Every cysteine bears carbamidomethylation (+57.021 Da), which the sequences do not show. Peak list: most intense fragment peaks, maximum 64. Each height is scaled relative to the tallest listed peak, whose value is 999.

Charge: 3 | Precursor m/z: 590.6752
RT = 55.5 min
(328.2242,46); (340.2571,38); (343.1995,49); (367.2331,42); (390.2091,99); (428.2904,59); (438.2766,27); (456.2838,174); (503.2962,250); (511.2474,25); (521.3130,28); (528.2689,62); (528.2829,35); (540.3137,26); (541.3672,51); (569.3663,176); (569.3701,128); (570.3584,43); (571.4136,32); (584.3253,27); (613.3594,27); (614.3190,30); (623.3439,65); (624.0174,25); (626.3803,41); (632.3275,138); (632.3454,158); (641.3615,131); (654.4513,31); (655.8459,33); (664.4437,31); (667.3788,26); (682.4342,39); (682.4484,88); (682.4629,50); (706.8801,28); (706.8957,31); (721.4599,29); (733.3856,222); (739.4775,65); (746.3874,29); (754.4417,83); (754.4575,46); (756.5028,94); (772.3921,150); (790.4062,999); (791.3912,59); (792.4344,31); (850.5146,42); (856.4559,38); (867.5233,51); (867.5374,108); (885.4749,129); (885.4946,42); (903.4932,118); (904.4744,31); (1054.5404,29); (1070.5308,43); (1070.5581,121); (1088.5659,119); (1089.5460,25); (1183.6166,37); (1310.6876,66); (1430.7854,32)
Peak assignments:
mz,ion
390.2091,y3
503.2962,y4
632.3275,y5
733.3856,y6
790.4062,y7
903.4932,y8
1088.5659,y10
1430.7854,y14
340.2571,b3
569.3663,b6
682.4484,b7
739.4775,b8
867.5233,b9
614.3190,y5-H2O
772.3921,y7-H2O
885.4749,y8-H2O
1070.5581,y10-H2O
706.8801,y14-H2O²⁺
664.4437,b7-H2O
721.4599,b8-H2O
850.5146,b9-NH3
541.3672,a6
654.4513,a7
328.2242,int. LIT
343.1995,int. ITGA
First choice: ILITGALGQIGTELTNR
Probability correct: 99%
Alternatives: none
Mods: none | Monoisotopic mass: 1769.0047 Da | Precursor error: -0.5 ppm | Backbone bonds with an ion: 10 of 16 | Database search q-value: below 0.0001 | Stretches of unproven order: T4-A6, T15-R17

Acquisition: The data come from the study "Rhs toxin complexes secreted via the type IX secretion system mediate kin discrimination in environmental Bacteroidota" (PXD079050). The sample was sourced from Chryseobacterium nematophagum. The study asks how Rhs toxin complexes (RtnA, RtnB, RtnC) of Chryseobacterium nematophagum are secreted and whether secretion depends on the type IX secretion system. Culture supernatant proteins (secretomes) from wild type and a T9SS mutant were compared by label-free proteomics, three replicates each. Recorded for this sample: material: culture supernatant (secreted proteins); time: overnight culture; extract: TCA precipitation. Proteins were proteolysed with trypsin. The instrument was timsTOF HT.